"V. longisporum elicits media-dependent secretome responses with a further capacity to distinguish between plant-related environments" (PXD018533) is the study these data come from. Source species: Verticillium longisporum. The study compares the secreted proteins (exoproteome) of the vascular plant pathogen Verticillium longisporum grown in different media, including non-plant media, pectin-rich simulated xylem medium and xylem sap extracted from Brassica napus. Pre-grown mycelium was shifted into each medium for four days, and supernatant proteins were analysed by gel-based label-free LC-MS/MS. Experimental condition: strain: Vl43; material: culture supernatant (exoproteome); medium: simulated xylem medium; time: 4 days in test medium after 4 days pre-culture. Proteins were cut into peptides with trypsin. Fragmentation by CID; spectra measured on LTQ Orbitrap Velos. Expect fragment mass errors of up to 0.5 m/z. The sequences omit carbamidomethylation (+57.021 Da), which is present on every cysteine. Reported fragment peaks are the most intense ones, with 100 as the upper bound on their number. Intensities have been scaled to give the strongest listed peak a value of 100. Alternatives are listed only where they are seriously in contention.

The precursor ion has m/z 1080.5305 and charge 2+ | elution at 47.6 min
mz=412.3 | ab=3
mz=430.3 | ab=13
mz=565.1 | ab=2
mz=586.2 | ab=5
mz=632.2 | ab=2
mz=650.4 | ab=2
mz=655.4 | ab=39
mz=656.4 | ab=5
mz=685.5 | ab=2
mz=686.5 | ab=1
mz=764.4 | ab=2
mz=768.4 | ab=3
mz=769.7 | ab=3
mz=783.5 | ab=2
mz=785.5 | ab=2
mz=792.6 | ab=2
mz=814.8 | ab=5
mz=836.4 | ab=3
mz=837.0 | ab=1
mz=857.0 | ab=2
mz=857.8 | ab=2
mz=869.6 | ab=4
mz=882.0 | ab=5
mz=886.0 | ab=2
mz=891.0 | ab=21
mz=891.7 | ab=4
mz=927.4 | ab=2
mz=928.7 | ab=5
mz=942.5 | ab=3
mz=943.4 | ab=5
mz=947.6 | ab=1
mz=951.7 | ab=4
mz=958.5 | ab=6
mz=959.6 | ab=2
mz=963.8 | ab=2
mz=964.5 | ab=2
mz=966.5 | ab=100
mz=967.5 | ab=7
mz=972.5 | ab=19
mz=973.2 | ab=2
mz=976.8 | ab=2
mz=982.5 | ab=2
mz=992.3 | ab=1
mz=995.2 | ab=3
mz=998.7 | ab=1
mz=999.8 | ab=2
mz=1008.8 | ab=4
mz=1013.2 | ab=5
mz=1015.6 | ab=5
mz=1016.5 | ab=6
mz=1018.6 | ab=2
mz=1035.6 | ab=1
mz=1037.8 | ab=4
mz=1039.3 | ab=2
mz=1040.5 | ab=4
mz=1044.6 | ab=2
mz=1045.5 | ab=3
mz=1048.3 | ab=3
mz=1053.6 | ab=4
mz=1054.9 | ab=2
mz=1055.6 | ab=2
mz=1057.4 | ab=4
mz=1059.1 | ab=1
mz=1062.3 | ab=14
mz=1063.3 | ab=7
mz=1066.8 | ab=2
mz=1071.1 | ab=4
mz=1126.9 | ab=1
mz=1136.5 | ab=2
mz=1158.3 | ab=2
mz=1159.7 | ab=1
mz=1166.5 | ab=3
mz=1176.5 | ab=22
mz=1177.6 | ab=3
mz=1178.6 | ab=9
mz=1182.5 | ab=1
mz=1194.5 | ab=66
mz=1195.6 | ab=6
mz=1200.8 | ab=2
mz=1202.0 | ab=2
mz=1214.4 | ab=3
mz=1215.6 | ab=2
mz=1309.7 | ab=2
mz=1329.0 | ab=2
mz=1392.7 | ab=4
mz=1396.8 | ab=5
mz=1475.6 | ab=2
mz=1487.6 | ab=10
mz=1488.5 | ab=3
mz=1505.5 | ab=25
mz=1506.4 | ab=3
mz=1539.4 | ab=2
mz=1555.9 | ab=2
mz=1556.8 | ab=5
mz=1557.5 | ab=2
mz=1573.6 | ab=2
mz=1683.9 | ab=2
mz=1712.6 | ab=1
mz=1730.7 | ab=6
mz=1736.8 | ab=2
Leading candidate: TDYPGTESMVIPTIPQPGEK
Est. probability: 99%
PTMs: none | Molecular formula: C95H150N22O33S | Explained intensity: 65% | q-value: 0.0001 | Neutral mass: 2159.046 Da | Stretches of unproven order: T1-D2, P4-E7, S8-M9, V10-I11, P15-Q16, P17-K20
Marked peaks:
- 966.5: y9
- 1194.5: b11
- 655.4: y6
- 1505.5: b14
- 1176.5: b11-H2O
- 891.0: y17++
- 972.5: y18++
- 430.3: y4
- 1487.6: b14-H2O
- 1178.6: y11
- 967.5: y9 13C
- 1195.6: b11 13C
- 1730.7: b16
- 656.4: y6 13C
- 1396.8: y13
- 1392.7: b13
- 869.6: y8
- 768.4: y7
- 1177.6: b11-H2O 13C
- 412.3: y4-H2O
- 1506.4: b14 13C
- 1166.5: a11
- 1488.5: b14-H2O 13C
- 764.4: b7